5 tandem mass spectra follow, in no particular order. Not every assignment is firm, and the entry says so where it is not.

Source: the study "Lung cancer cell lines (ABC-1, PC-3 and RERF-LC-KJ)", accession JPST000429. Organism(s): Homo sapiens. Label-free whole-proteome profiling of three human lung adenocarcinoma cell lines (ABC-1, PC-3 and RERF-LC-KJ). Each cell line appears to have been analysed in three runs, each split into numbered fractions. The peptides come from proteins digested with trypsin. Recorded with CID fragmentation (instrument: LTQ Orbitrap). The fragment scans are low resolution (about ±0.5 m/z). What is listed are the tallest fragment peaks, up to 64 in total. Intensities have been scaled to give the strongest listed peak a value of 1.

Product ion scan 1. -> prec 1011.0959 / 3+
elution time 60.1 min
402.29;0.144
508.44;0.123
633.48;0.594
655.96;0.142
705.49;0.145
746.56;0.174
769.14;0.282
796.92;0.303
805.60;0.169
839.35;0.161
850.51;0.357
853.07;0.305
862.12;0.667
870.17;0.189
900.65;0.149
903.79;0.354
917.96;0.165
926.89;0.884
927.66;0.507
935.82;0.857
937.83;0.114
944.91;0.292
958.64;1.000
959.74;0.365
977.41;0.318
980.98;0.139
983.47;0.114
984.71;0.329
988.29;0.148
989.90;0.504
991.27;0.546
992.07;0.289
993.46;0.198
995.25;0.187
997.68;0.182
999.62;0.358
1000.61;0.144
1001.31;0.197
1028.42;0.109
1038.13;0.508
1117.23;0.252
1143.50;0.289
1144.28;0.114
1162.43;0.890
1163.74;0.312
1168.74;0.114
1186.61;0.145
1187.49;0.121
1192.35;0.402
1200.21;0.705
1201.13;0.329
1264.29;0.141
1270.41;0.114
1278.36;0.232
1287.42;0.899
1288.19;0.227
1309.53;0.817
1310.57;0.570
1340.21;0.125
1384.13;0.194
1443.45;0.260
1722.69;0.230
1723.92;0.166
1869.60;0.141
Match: RGGSSYSGGGYGGGYSSGGYGSGGYGGSANSFR picked at isotope +1
Assignment confidence: 0.60
Explained peaks:
402.29;0.144 [unassigned]
508.44;0.123 [y10²⁺]
633.48;0.594 [unassigned]
655.96;0.142 [unassigned]
705.49;0.145 [unassigned]
746.56;0.174 [unassigned]
769.14;0.282 [b17²⁺]
796.92;0.303 [unassigned]
805.60;0.169 [unassigned]
839.35;0.161 [unassigned]
850.51;0.357 [unassigned]
853.07;0.305 [unassigned]
862.12;0.667 [unassigned]
870.17;0.189 [unassigned]
900.65;0.149 [unassigned]
903.79;0.354 [unassigned]
917.96;0.165 [unassigned]
926.89;0.884 [unassigned]
927.66;0.507 [unassigned]
935.82;0.857 [unassigned]
937.83;0.114 [unassigned]
944.91;0.292 [unassigned]
958.64;1.000 [y9]
959.74;0.365 [y9 13C]
977.41;0.318 [unassigned]
980.98;0.139 [unassigned]
983.47;0.114 [unassigned]
984.71;0.329 [unassigned]
988.29;0.148 [unassigned]
989.90;0.504 [unassigned]
991.27;0.546 [unassigned]
992.07;0.289 [unassigned]
993.46;0.198 [unassigned]
995.25;0.187 [unassigned]
997.68;0.182 [unassigned]
999.62;0.358 [b23-H2O²⁺]
1000.61;0.144 [unassigned]
1001.31;0.197 [y22²⁺ or a11]
1028.42;0.109 [unassigned]
1038.13;0.508 [unassigned]
1117.23;0.252 [unassigned]
1143.50;0.289 [b13]
1144.28;0.114 [unassigned]
1162.43;0.890 [unassigned]
1163.74;0.312 [unassigned]
1168.74;0.114 [y26²⁺]
1186.61;0.145 [unassigned]
1187.49;0.121 [unassigned]
1192.35;0.402 [unassigned]
1200.21;0.705 [unassigned]
1201.13;0.329 [unassigned]
1264.29;0.141 [unassigned]
1270.41;0.114 [unassigned]
1278.36;0.232 [unassigned]
1287.42;0.899 [unassigned]
1288.19;0.227 [unassigned]
1309.53;0.817 [unassigned]
1310.57;0.570 [unassigned]
1340.21;0.125 [unassigned]
1384.13;0.194 [unassigned]
1443.45;0.260 [unassigned]
1722.69;0.230 [unassigned]
1723.92;0.166 [unassigned]
1869.60;0.141 [unassigned]

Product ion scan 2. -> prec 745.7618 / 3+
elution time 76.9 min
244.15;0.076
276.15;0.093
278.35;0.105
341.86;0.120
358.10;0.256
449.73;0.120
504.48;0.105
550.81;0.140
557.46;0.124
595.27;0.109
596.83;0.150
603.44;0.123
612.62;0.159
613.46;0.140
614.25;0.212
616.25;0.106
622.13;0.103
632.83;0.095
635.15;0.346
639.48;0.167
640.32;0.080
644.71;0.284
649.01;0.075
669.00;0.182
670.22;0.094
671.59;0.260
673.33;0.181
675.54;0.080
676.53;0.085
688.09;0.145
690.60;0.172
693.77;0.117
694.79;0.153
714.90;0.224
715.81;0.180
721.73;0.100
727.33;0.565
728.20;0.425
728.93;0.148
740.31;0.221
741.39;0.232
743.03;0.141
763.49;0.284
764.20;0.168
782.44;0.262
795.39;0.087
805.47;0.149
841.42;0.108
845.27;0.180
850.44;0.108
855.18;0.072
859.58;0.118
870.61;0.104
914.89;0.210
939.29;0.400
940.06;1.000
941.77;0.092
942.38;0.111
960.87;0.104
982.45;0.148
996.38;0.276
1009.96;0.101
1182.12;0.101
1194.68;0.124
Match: VFHLLGVDTLVVTNAAGGLNPK
Assignment confidence: 0.45
Explained peaks:
244.15;0.076 [y2]
276.15;0.093 [unassigned]
278.35;0.105 [unassigned]
341.86;0.120 [unassigned]
358.10;0.256 [y3]
449.73;0.120 [unassigned]
504.48;0.105 [unassigned]
550.81;0.140 [unassigned]
557.46;0.124 [unassigned]
595.27;0.109 [unassigned]
596.83;0.150 [unassigned]
603.44;0.123 [unassigned]
612.62;0.159 [unassigned]
613.46;0.140 [unassigned]
614.25;0.212 [unassigned]
616.25;0.106 [unassigned]
622.13;0.103 [unassigned]
632.83;0.095 [unassigned]
635.15;0.346 [unassigned]
639.48;0.167 [unassigned]
640.32;0.080 [unassigned]
644.71;0.284 [unassigned]
649.01;0.075 [unassigned]
669.00;0.182 [unassigned]
670.22;0.094 [unassigned]
671.59;0.260 [unassigned]
673.33;0.181 [unassigned]
675.54;0.080 [unassigned]
676.53;0.085 [unassigned]
688.09;0.145 [unassigned]
690.60;0.172 [unassigned]
693.77;0.117 [unassigned]
694.79;0.153 [unassigned]
714.90;0.224 [unassigned]
715.81;0.180 [unassigned]
721.73;0.100 [unassigned]
727.33;0.565 [y8]
728.20;0.425 [unassigned]
728.93;0.148 [unassigned]
740.31;0.221 [unassigned]
741.39;0.232 [unassigned]
743.03;0.141 [unassigned]
763.49;0.284 [unassigned]
764.20;0.168 [unassigned]
782.44;0.262 [unassigned]
795.39;0.087 [unassigned]
805.47;0.149 [unassigned]
841.42;0.108 [y9]
845.27;0.180 [unassigned]
850.44;0.108 [unassigned]
855.18;0.072 [unassigned]
859.58;0.118 [unassigned]
870.61;0.104 [unassigned]
914.89;0.210 [unassigned]
939.29;0.400 [b19²⁺]
940.06;1.000 [unassigned]
941.77;0.092 [unassigned]
942.38;0.111 [y10]
960.87;0.104 [unassigned]
982.45;0.148 [b9]
996.38;0.276 [unassigned]
1009.96;0.101 [unassigned]
1182.12;0.101 [unassigned]
1194.68;0.124 [b11]

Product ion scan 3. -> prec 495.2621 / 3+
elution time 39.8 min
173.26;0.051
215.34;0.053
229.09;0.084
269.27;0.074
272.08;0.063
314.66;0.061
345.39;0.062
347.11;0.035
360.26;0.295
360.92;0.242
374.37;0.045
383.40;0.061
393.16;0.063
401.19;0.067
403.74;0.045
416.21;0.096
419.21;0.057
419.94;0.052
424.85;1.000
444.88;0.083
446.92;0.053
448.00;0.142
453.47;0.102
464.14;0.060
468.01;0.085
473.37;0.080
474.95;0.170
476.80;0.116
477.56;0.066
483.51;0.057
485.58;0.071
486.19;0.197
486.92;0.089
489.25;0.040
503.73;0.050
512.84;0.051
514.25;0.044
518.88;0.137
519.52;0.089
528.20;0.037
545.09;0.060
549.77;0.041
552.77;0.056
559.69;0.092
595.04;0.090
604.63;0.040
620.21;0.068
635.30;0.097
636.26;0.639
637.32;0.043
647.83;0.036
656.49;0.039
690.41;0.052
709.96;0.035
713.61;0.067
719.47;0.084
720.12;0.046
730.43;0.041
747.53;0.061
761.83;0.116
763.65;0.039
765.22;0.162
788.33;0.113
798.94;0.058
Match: GRPPPDVEGMTSLK
Assignment confidence: 0.99
Cleavage: one end was not made by the enzyme
Explained peaks:
173.26;0.051 [unassigned]
215.34;0.053 [unassigned]
229.09;0.084 [unassigned]
269.27;0.074 [unassigned]
272.08;0.063 [unassigned]
314.66;0.061 [unassigned]
345.39;0.062 [unassigned]
347.11;0.035 [y3]
360.26;0.295 [b7²⁺]
360.92;0.242 [unassigned]
374.37;0.045 [unassigned]
383.40;0.061 [unassigned]
393.16;0.063 [unassigned]
401.19;0.067 [unassigned]
403.74;0.045 [unassigned]
416.21;0.096 [unassigned]
419.21;0.057 [unassigned]
419.94;0.052 [unassigned]
424.85;1.000 [b8²⁺]
444.88;0.083 [unassigned]
446.92;0.053 [unassigned]
448.00;0.142 [y4]
453.47;0.102 [b9²⁺]
464.14;0.060 [unassigned]
468.01;0.085 [unassigned]
473.37;0.080 [unassigned]
474.95;0.170 [unassigned]
476.80;0.116 [unassigned]
477.56;0.066 [unassigned]
483.51;0.057 [unassigned]
485.58;0.071 [unassigned]
486.19;0.197 [unassigned]
486.92;0.089 [unassigned]
489.25;0.040 [unassigned]
503.73;0.050 [unassigned]
512.84;0.051 [unassigned]
514.25;0.044 [unassigned]
518.88;0.137 [b10²⁺]
519.52;0.089 [unassigned]
528.20;0.037 [unassigned]
545.09;0.060 [unassigned]
549.77;0.041 [unassigned]
552.77;0.056 [unassigned]
559.69;0.092 [unassigned]
595.04;0.090 [unassigned]
604.63;0.040 [unassigned]
620.21;0.068 [b6]
635.30;0.097 [unassigned]
636.26;0.639 [y6]
637.32;0.043 [y6 13C]
647.83;0.036 [unassigned]
656.49;0.039 [unassigned]
690.41;0.052 [unassigned]
709.96;0.035 [unassigned]
713.61;0.067 [unassigned]
719.47;0.084 [b7]
720.12;0.046 [unassigned]
730.43;0.041 [unassigned]
747.53;0.061 [unassigned]
761.83;0.116 [unassigned]
763.65;0.039 [unassigned]
765.22;0.162 [y7]
788.33;0.113 [unassigned]
798.94;0.058 [unassigned]

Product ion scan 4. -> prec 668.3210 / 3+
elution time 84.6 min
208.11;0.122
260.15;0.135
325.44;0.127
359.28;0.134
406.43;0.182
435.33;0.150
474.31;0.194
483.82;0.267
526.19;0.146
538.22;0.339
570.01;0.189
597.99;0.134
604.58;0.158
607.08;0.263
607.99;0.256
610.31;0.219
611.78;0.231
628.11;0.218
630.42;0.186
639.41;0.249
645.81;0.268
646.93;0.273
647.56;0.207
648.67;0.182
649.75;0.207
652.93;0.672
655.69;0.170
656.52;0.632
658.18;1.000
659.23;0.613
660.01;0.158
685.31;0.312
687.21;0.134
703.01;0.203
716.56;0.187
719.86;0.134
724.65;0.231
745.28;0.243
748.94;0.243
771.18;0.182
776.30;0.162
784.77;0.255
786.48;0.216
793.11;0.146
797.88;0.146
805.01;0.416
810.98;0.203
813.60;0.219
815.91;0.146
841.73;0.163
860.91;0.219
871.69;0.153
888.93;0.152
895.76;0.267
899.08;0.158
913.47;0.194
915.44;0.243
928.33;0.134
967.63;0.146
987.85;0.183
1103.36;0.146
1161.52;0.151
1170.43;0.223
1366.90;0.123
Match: M[Oxidation]GDMANNSVAYSGVKNSLK picked at isotope +1
Assignment confidence: 0.20
Runners-up: MGDM[Oxidation]ANNSVAYSGVKNSLK picked at isotope +1 - 0.10
The peaks do not settle the modification site.
Explained peaks for the leading candidate:
208.11;0.122 [unassigned]
260.15;0.135 [y2]
325.44;0.127 [unassigned]
359.28;0.134 [unassigned]
406.43;0.182 [unassigned]
435.33;0.150 [unassigned]
474.31;0.194 [unassigned]
483.82;0.267 [unassigned]
526.19;0.146 [unassigned]
538.22;0.339 [unassigned]
570.01;0.189 [unassigned]
597.99;0.134 [unassigned]
604.58;0.158 [unassigned]
607.08;0.263 [unassigned]
607.99;0.256 [unassigned]
610.31;0.219 [unassigned]
611.78;0.231 [unassigned]
628.11;0.218 [unassigned]
630.42;0.186 [unassigned]
639.41;0.249 [unassigned]
645.81;0.268 [unassigned]
646.93;0.273 [unassigned]
647.56;0.207 [unassigned]
648.67;0.182 [unassigned]
649.75;0.207 [unassigned]
652.93;0.672 [unassigned]
655.69;0.170 [unassigned]
656.52;0.632 [unassigned]
658.18;1.000 [b13²⁺]
659.23;0.613 [unassigned]
660.01;0.158 [unassigned]
685.31;0.312 [unassigned]
687.21;0.134 [unassigned]
703.01;0.203 [unassigned]
716.56;0.187 [unassigned]
719.86;0.134 [unassigned]
724.65;0.231 [unassigned]
745.28;0.243 [y7]
748.94;0.243 [unassigned]
771.18;0.182 [unassigned]
776.30;0.162 [y15²⁺]
784.77;0.255 [unassigned]
786.48;0.216 [unassigned]
793.11;0.146 [unassigned]
797.88;0.146 [unassigned]
805.01;0.416 [unassigned]
810.98;0.203 [unassigned]
813.60;0.219 [unassigned]
815.91;0.146 [unassigned]
841.73;0.163 [unassigned]
860.91;0.219 [unassigned]
871.69;0.153 [unassigned]
888.93;0.152 [unassigned]
895.76;0.267 [unassigned]
899.08;0.158 [unassigned]
913.47;0.194 [unassigned]
915.44;0.243 [unassigned]
928.33;0.134 [b18²⁺ or y18²⁺]
967.63;0.146 [unassigned]
987.85;0.183 [unassigned]
1103.36;0.146 [unassigned]
1161.52;0.151 [unassigned]
1170.43;0.223 [b11]
1366.90;0.123 [y13]

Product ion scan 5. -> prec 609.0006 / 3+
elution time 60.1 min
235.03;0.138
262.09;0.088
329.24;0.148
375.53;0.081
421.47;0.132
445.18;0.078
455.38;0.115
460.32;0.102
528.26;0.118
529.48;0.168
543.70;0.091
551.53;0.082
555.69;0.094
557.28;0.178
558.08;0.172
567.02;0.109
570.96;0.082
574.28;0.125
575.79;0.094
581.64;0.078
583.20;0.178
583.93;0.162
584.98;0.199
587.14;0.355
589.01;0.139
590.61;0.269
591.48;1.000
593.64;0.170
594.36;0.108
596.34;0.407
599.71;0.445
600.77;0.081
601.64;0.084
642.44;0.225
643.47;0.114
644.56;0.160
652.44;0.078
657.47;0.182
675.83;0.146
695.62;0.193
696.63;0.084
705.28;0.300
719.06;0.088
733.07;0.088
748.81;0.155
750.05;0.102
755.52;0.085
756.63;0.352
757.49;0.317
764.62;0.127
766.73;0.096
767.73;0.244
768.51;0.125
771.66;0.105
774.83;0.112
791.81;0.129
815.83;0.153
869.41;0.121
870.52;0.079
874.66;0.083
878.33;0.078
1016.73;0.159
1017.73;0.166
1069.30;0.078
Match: no confident match